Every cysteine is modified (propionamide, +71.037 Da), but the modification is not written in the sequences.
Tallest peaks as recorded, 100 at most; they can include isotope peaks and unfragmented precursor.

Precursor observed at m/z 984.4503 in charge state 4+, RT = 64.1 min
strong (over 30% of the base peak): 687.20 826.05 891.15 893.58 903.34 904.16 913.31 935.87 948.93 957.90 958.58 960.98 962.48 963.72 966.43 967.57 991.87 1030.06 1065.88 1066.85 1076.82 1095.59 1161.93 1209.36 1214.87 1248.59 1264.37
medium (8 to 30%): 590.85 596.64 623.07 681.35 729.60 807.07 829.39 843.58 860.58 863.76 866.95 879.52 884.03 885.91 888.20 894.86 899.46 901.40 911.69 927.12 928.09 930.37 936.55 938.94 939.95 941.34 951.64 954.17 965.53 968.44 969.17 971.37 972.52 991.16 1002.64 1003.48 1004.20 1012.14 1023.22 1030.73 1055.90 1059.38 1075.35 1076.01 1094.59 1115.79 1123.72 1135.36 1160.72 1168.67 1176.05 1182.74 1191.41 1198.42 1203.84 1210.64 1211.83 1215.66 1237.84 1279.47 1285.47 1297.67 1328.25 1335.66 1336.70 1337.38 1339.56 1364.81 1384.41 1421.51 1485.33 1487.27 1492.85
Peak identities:
966.43: y10
957.90: b19++
1161.93: b35+++
891.15: b27+++
1065.88: b22++ or b32+++
1214.87: b37+++
1248.59: b38+++ or y13-NH3
893.58: b18++
1030.06: b21++
1335.66: b27++
1485.33: b30++
1094.59: y11
1421.51: b29++
623.07: b12++
Likeliest peptide: KLAGDM[Oxidation]GELALEGAEGQVEGSAPDKEAGNQPQSSDGTTSS - 90%
Modified residues: oxidation on M6
Formula: C158H256N46O69S
Calculated monoisotopic mass: 3933.7658 Da
Precursor error: +1.6 ppm
Intensity explained: 20%
Bonds covered: 9 of 39
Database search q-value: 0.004
Protein: cAMP-dependent protein kinase inhibitor gamma (PKIG, Q9Y2B9)
Residues: 37-76
Organism: Homo sapiens
Stretches of unproven order: K1-E12, G13-V18, G20-S21, A22-A27, G28-N29, P31-D35, G36-T37, T38-S40

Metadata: Species sampled: Homo sapiens. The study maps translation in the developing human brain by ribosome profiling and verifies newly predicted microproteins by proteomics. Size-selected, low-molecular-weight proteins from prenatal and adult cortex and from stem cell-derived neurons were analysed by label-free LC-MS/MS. The enzyme used for digestion was trypsin. Spectra were recorded on LTQ Orbitrap Velos using CID fragmentation. Expect fragment mass errors of up to 0.5 m/z.